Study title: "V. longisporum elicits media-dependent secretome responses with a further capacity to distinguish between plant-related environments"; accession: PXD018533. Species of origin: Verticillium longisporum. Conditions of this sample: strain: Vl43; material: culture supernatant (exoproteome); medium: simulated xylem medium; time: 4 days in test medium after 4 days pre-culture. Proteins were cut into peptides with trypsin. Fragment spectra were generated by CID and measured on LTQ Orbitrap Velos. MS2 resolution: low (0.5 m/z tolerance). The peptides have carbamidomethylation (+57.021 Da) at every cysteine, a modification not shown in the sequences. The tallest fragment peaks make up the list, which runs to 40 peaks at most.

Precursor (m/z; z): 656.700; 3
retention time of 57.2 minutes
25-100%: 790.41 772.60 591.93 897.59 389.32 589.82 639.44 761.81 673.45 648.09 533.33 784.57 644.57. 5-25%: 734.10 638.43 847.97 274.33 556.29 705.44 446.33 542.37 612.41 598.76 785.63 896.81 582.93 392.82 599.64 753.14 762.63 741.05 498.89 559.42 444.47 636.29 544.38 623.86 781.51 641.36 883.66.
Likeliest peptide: ARAEEALAALSLVNIGDVR (prob. 0.99)
Modified residues: none
Theoretical neutral mass: 1967.0800 Da
Intensity explained: 56%
Bond coverage: 9 of 18
Neutral mass: 1967.078 Da
Peptide ends: one end was not made by the enzyme
Order not shown by the fragments: A1-A9, S11-L12
Peaks accounted for: y2+ 274.33, y3+ 389.32, y4+ 446.33, y5+ 559.42, y6+ 673.45, y7+ 772.60, b9+ 883.66, b10++ 498.89, b14++ 705.44, b15++ 761.81, b16++ 790.41, b17++ 847.97, b18++ 897.59, b11-H2O++ 533.33, b13-H2O++ 639.44, b15-H2O++ 753.14, b16-H2O++ 781.51, b11++ or y5-NH3+ 542.37